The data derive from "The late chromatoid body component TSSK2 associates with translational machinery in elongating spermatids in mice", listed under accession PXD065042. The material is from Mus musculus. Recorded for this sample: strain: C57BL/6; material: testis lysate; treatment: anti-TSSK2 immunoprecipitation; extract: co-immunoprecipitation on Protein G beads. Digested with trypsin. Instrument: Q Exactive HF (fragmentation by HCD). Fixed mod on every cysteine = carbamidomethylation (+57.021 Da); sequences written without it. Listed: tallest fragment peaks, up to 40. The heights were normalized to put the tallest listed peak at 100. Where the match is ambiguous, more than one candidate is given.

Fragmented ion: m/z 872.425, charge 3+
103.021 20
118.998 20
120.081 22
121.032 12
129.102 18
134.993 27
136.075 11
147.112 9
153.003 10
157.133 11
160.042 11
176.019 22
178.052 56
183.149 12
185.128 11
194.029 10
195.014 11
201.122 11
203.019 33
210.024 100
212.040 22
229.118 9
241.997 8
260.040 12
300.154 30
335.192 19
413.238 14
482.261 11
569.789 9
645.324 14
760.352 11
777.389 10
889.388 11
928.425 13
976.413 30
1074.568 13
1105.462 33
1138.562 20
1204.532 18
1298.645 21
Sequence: LADLLDVDKDEALVESEDYFSTK
Certainty: 0.99
Mods: none
Chemical formula: C115H179N25O44
Share of listed intensity explained: 38%
Protein match: Trafficking protein particle complex subunit 10 (Trappc10, Q3TLI0)
Taxon: Mus musculus
Observed mass: 2614.253 Da
Order not shown by the fragments: L1-A2, L5-A12, S21-T22
Identified fragments:
- 120.08: immonium F
- 129.10: y1-H2O
- 136.08: immonium Y
- 147.11: y1
- 157.13: a2
- 185.13: b2
- 300.15: b3
- 335.19: y3
- 413.24: b4
- 482.26: y4
- 645.32: y5
- 760.35: y6
- 889.39: y7
- 976.41: y8
- 1105.46: y9
- 1204.53: y10
- 1298.65: b12